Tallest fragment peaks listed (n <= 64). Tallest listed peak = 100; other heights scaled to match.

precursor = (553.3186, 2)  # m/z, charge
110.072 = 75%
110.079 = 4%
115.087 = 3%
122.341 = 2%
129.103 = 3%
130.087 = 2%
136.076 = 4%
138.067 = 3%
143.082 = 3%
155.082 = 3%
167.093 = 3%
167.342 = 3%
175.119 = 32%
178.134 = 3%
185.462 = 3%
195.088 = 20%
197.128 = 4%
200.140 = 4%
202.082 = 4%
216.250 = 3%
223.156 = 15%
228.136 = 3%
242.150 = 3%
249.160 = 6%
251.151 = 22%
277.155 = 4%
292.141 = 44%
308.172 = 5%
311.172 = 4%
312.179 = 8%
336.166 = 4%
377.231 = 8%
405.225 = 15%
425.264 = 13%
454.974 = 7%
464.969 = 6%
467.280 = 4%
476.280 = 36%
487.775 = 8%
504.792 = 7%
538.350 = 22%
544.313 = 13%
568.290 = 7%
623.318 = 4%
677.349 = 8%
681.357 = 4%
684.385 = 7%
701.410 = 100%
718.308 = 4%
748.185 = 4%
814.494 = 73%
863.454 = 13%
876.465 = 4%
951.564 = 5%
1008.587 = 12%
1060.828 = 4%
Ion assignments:
m/z 110.072: immonium H
m/z 136.076: immonium Y
m/z 155.082: b2+
m/z 167.093: int GH-CO
m/z 175.119: y1+
m/z 195.088: int GH
m/z 223.156: int HL-CO
m/z 249.160: int LY-CO
m/z 251.151: int HL
m/z 277.155: int LY
m/z 292.141: b3+
m/z 308.172: int GHL
m/z 312.179: y2+
m/z 377.231: a4+
m/z 405.225: b4+
m/z 425.264: y3+
m/z 476.280: y7++
m/z 504.792: y8++
m/z 538.350: y4+
m/z 544.313: prec-H2O++
m/z 568.290: b5+
m/z 684.385: y5-NH3+
m/z 701.410: y5+
m/z 814.494: y6+
m/z 951.564: y7+
m/z 1008.587: y8+
What it could be:
1) PGHLYLLHR - high
PTMs: none
Chemical formula: C52H80N16O11
Mass error: +3.1 ppm
Protein match: Protein FAM43A (FAM43A, Q8N2R8)
Protein's organism: Homo sapiens
Measured neutral mass: 1104.623 Da

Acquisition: The material is from Homo sapiens. Proteins were digested with trypsin. Which fragmentation method? HCD.